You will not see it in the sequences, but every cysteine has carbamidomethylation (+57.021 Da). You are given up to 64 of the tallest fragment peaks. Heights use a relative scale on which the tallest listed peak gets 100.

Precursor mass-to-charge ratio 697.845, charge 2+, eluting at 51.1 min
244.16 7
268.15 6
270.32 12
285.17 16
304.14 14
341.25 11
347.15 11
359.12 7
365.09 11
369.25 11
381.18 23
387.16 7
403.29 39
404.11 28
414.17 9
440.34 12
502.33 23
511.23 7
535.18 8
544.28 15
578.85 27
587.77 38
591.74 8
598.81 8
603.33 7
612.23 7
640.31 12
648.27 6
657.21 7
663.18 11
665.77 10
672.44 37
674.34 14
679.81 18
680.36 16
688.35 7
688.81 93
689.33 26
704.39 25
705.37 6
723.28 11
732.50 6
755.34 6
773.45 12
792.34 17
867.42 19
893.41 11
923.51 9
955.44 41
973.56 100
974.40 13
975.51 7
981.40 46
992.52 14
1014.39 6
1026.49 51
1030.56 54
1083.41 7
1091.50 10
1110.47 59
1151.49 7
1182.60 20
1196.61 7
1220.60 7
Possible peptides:
1. VIGVAYEQDGSTR (confidence 0.99)
Monoisotopic mass: 1393.6838 Da
Explained intensity: 29%
Bond coverage: 9 of 12
Measured neutral mass: 1393.675 Da
Labelled peaks:
270.32: b3+
341.25: a4+
369.25: b4+
440.34: b5+
535.18: y5+
591.74: y11++
603.33: b6+
648.27: y12++
663.18: y6+
688.81: prec-H2O++
704.39: a7+
732.50: b7+
792.34: y7+
955.44: y8+
1014.39: b10-H2O+
1026.49: y9+
1182.60: y11+
1220.60: b12+

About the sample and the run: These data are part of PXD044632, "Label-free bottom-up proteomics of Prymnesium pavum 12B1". Species: Prymnesium parvum. Conditions of this sample: strain: 12B1; material: lyophilized cell pellet; extract: tryptic peptides (urea/SDS lysate). The sample was digested using trypsin. Recorded with CID fragmentation (instrument: Orbitrap Fusion). The fragment scans are low resolution (about ±0.5 m/z).